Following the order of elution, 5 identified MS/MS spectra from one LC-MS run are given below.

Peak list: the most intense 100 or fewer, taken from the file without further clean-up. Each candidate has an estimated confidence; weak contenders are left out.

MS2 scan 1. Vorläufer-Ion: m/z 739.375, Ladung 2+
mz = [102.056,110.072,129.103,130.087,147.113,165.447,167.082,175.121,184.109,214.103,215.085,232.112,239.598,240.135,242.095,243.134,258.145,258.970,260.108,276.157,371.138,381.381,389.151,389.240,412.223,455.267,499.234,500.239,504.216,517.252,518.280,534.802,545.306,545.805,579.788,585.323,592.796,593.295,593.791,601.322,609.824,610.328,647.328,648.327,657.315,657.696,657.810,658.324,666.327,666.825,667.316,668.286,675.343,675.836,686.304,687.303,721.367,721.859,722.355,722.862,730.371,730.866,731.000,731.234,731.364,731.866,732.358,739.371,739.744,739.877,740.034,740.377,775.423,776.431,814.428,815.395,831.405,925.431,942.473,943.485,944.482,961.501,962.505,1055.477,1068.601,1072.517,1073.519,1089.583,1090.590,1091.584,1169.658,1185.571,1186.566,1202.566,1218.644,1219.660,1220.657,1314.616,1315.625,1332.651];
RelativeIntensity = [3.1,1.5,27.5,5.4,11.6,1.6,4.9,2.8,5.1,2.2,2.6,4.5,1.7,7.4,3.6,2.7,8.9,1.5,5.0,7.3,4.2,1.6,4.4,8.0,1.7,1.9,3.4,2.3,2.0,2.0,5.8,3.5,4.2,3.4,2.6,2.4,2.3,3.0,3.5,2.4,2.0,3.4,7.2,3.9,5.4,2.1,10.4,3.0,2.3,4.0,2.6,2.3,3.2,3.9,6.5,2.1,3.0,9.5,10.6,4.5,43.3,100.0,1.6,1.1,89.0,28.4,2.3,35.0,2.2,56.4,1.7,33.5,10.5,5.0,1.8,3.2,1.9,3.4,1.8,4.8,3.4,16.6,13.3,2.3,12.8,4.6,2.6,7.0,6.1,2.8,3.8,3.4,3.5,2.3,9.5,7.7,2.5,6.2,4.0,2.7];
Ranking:
#1 QMEKWKEELEK | 0.99
Modified residues: none; Explained intensity: 81%; Protein: TRAP-type C4-dicarboxylate transport system, substrate-binding protein (SAMN02745219_00230, A0A1M6APT6); Protein positions: 60-70
Explained peaks: 102.056 = E immonium | 129.103 = y1-H2O | 130.087 = y1-NH3 | 147.113 = y1 | 232.112 = a2 | 242.095 = b2-H2O | 243.134 = EL internal | 258.145 = y2-H2O | 260.108 = b2 | 276.157 = y2 | 371.138 = b3-H2O | 389.151 = b3 | 389.240 = y3 | 499.234 = b4-H2O | 500.239 = b4-H2O M+1 | 517.252 = b4 | 518.280 = y4 | 545.306 = y8 2+ | 545.805 = y8 2+ M+1 | 592.796 = b9-H2O 2+ | 593.295 = b9-NH3 2+ | 593.791 = b9-NH3 2+ M+1 | 601.322 = y9-NH3 2+ | 609.824 = y9 2+ | 647.328 = y5 | 648.327 = y5 M+1 | 657.315 = b10-H2O 2+ | 657.810 = b10-NH3 2+ | 666.327 = b10 2+ | 666.825 = y10-NH3 2+ | 675.343 = y10 2+ | 686.304 = b5-NH3 | 687.303 = b5-NH3 M+1 | 730.371 = precursor-H2O 2+ | 730.866 = precursor-NH3 2+ | 731.364 = precursor-NH3 2+ M+1 | 731.866 = precursor-NH3 2+ M+2 | 739.371 = precursor 2+ | 739.877 = precursor 2+ M+1 | 740.377 = precursor 2+ M+2 | 775.423 = y6 | 776.431 = y6 M+1 | 943.485 = y7-H2O | 944.482 = y7-H2O M+1 | 961.501 = y7 | 962.505 = y7 M+1 | 1089.583 = y8 | 1090.590 = y8 M+1 | 1185.571 = b9-NH3 | 1186.566 = b9-NH3 M+1 | 1218.644 = y9 | 1314.616 = b10-NH3 | 1315.625 = b10-NH3 M+1 | 1332.651 = y10-NH3

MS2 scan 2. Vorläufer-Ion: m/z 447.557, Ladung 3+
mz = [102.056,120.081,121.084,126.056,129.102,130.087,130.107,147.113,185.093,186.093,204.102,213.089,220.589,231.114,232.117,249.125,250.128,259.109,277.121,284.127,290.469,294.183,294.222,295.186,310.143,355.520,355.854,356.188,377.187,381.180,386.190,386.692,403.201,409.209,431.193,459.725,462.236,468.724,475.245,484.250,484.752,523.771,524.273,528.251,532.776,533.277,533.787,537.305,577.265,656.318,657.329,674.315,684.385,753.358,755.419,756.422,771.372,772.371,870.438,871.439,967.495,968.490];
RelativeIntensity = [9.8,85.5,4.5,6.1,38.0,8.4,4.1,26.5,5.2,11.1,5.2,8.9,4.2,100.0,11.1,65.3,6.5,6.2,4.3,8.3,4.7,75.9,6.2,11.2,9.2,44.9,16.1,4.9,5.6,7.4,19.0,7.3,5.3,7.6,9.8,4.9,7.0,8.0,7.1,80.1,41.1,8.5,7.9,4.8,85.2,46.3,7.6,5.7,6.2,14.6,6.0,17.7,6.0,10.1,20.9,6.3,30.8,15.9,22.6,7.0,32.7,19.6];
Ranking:
#1 EFPPDAFKDFK | 0.99
Modified residues: none; Explained intensity: 73%; Protein: TRAP-type C4-dicarboxylate transport system, substrate-binding protein (SAMN02745219_00230, A0A1M6APT6); Protein positions: 143-153
Explained peaks: 102.056 = a1 | 120.081 = F immonium | 121.084 = F immonium M+1 | 129.102 = y1-H2O | 130.087 = y1-NH3 | 130.107 = y1-H2O M+1 | 147.113 = y1 | 185.093 = PD-CO internal | 213.089 = PD internal | 249.125 = a2 | 250.128 = a2 M+1 | 259.109 = b2-H2O | 277.121 = b2 | 284.127 = PDA internal | 294.183 = y2 | 295.186 = y2 M+1 | 310.143 = PPD internal | 355.520 = y9 3+ | 355.854 = y9 3+ M+1 | 356.188 = y9 3+ M+2 | 381.180 = PPDA internal | 409.209 = y3 | 431.193 = PDAF internal | 462.236 = DAFK internal | 475.245 = y8-H2O 2+ | 484.250 = y8 2+ | 484.752 = y8 2+ M+1 | 523.771 = y9-H2O 2+ | 524.273 = y9-H2O 2+ M+1 | 528.251 = PPDAF internal | 532.776 = y9 2+ | 533.277 = y9 2+ M+1 | 537.305 = y4 | 674.315 = PDAFKD internal | 755.419 = y6 | 756.422 = y6 M+1 | 870.438 = y7 | 871.439 = y7 M+1 | 967.495 = y8

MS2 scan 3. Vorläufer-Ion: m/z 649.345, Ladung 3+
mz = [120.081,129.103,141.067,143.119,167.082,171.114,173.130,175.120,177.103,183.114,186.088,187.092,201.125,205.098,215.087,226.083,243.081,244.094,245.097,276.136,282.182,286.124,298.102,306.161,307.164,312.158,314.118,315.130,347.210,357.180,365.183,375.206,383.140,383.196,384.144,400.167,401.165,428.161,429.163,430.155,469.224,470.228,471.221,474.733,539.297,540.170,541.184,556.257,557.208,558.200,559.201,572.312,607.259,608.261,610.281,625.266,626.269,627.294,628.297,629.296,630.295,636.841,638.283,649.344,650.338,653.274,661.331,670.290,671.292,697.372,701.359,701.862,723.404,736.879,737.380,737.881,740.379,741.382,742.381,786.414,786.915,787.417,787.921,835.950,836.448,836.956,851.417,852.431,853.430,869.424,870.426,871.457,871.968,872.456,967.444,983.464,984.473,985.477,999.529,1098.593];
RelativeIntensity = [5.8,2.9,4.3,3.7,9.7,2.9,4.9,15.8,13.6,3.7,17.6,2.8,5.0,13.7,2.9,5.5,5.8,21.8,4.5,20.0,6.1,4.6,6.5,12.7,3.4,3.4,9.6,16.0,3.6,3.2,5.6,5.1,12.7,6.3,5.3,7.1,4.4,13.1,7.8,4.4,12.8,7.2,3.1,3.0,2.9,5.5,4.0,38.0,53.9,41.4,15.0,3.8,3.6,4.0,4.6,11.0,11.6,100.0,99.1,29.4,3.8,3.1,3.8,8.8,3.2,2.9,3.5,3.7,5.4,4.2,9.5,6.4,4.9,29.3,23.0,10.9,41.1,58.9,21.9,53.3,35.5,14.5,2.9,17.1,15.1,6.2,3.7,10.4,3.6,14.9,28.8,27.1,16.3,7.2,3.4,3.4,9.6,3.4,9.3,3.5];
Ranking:
#1 GFAVVAEEVRNLAEQSAR | 0.99
Modified residues: none; Explained intensity: 27%; Protein: Methyl-accepting chemotaxis protein (SAMN02745219_02531, A0A1M6J6X3); Protein positions: 205-222
Explained peaks: 120.081 = F immonium | 175.120 = y1 | 177.103 = a2 | 205.098 = b2 | 276.136 = b3 | 347.210 = a4 | 375.206 = b4 | 572.312 = y10 2+ | 636.841 = y11 2+ | 649.344 = precursor 3+ | 661.331 = y6 | 701.359 = y12 2+ | 701.862 = y12 2+ M+1 | 736.879 = y13 2+ | 737.380 = y13 2+ M+1 | 737.881 = y13 2+ M+2 | 786.414 = y14 2+ | 786.915 = y14 2+ M+1 | 787.417 = y14 2+ M+2 | 787.921 = y14 2+ M+3 | 835.950 = y15 2+ | 836.448 = y15 2+ M+1 | 836.956 = y15 2+ M+2 | 871.457 = y16 2+

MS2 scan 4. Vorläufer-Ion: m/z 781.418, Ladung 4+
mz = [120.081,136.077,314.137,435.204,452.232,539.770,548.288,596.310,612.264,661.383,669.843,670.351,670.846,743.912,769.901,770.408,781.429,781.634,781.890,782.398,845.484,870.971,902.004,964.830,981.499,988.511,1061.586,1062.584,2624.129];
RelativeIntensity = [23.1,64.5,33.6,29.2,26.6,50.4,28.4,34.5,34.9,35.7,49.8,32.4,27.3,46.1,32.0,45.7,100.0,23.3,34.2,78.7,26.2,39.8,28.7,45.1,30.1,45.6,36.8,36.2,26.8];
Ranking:
#1 RSEHGVISDPIFLSPESPISEALLLMER | 0.90
Modified residues: none; Explained intensity: 40%
Explained peaks: 120.081 = F immonium | 314.137 = SPE internal | 435.204 = y3 | 539.770 = b10 2+ | 548.288 = y4 | 596.310 = b11 2+ | 661.383 = y5 | 669.843 = b12 2+ | 769.901 = b14 2+ | 770.408 = b14 2+ M+1 | 845.484 = y7 | 1061.586 = y9 | 1062.584 = y9 M+1

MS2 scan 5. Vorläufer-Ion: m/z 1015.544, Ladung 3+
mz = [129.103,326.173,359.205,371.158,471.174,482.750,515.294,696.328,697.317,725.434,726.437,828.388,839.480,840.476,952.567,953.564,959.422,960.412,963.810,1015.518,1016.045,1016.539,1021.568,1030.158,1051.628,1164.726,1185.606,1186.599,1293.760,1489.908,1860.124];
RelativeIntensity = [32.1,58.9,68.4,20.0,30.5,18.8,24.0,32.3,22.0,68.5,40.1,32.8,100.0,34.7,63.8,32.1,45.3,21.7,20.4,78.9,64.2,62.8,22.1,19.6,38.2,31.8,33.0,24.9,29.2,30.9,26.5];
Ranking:
#1 ILPEEDMPFLPDGTPVEIVLNPLGVPSR | 0.90
Modified residues: none; Explained intensity: 60%
Explained peaks: 326.173 = LPD internal | 359.205 = y3 | 371.158 = PDGT internal | 471.174 = PEED internal | 515.294 = y5 | 725.434 = y7 | 726.437 = y7 M+1 | 828.388 = b7 | 839.480 = y8 | 840.476 = y8 M+1 | 952.567 = y9 | 953.564 = y9 M+1 | 1051.628 = y10 | 1164.726 = y11 | 1185.606 = b10 | 1293.760 = y12 | 1489.908 = y14

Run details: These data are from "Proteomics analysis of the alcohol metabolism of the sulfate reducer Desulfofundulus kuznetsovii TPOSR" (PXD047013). The sample was sourced from Desulfofundulus sp. TPOSR. Proteolysis was carried out with trypsin. The instrument in this experiment was Orbitrap Exploris 480; ions were fragmented by HCD.